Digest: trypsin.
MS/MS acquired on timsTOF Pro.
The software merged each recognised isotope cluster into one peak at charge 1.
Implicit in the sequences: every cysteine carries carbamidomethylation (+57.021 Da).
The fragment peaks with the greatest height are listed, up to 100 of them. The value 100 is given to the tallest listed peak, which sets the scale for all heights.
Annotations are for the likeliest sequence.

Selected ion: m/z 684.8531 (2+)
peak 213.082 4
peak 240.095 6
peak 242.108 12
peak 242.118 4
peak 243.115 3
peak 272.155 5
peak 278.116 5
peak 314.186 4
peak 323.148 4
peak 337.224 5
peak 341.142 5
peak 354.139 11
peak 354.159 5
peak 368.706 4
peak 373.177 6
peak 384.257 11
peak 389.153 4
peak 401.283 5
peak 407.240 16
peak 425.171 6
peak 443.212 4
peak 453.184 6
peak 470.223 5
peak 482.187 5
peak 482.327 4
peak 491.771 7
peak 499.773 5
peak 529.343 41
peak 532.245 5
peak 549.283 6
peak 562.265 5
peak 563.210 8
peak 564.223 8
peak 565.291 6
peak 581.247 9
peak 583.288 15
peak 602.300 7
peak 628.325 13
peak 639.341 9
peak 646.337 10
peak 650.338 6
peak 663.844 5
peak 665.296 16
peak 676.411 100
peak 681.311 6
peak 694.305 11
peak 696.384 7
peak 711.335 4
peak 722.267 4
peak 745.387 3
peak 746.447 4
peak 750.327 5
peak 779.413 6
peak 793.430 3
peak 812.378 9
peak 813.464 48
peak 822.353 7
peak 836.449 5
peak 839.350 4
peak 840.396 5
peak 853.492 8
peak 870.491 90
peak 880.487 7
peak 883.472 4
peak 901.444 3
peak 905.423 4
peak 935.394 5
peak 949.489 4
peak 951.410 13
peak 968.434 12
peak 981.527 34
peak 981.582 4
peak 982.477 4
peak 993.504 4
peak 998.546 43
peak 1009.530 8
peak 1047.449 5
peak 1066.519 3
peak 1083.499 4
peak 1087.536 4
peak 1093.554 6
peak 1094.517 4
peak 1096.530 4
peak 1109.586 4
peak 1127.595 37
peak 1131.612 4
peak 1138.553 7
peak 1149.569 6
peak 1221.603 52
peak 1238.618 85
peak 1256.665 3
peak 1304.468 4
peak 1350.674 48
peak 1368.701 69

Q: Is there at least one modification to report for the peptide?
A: Yes; acetylation on the N-terminus.

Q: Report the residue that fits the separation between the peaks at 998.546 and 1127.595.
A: Peak-to-peak difference 129.049; matches glutamate (E), residue mass 129.043.

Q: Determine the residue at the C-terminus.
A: That is arginine (R).

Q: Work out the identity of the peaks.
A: {"y(3) +LLR": 401.283, "y(4) +Q": 529.343, "y(5) +F": 676.411, "y(6) +H": 813.464, "y(6)^2": 407.240, "y(7) +G": 870.491, "y(8) +Q": 998.546, "y(8)^2": 499.773, "y(9) +E": 1127.595, "y(10)^2 +Q": 628.325, "b(2) +(+42.01)-AQ": 242.108, "b(8)": 968.434, "y(3)-NH3": 384.257, "y(8)-NH3": 981.527, "y(9)-H2O": 1109.586, "y(10)-NH3": 1238.618, "b(4)-NH3": 482.187, "b(7)-H2O": 822.353, "b(8)-NH3": 951.410, "b(9)-H2O^2": 532.245, "precursor": 1368.701}

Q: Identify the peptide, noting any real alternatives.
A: (+42.01)-AQEQGHFQLLR [confident]

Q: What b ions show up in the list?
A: b2 and b8.

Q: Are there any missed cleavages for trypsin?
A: The peptide contains none.

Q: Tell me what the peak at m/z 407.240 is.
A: The peak at m/z 407.240 belongs to y(6)^2, i.e. the last 6 residues (HFQLLR), charge 2+.

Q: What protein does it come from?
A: Cation channel sperm-associated protein 2 (Catsper2, A2ARP9), residues 2 to 12.